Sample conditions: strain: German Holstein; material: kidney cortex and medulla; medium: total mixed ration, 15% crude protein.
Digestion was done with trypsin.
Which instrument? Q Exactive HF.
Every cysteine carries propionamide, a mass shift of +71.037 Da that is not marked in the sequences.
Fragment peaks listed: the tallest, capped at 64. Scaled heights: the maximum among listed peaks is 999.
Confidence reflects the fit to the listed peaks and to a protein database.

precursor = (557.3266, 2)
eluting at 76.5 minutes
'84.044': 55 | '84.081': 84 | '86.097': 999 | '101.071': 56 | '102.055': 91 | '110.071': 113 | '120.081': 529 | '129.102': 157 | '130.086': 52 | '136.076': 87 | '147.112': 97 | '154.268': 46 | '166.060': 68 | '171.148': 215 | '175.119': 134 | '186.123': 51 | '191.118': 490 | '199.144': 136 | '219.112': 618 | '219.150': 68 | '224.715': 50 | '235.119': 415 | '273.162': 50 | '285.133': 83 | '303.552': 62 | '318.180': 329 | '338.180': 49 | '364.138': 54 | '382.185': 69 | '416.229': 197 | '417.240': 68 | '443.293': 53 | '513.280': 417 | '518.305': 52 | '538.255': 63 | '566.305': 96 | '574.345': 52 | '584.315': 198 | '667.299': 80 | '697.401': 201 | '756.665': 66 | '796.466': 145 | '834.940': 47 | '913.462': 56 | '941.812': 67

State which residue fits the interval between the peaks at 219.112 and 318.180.
A difference of 99.068 is observed; it matches valine (V), residue mass 99.068.

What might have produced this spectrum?
AFVVLAPHFL - 0.99

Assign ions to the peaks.
mz,ion
86.097,Imm-L/I
219.112,b2
120.081,Imm-F
191.118,a2
513.280,y4
235.119,internal PH
318.180,b3
171.148,internal VV-CO
697.401,y6
584.315,y5
416.229,y3
796.466,y7
199.144,internal VV
110.071,Imm-H
285.133,internal HF
382.185,internal PHF

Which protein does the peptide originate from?
medium-chain acyl-CoA ligase (ACSM2B, A0AAA9T6J3), residues 508 to 517; number of other genes with the same peptide: 1.

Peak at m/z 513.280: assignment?
m/z 513.280 represents y4, namely the last 4 residues (PHFL), charge 1+.

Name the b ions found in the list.
b2 and b3.

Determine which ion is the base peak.
It is Imm-L/I at m/z 86.097: the immonium ion of leucine or isoleucine.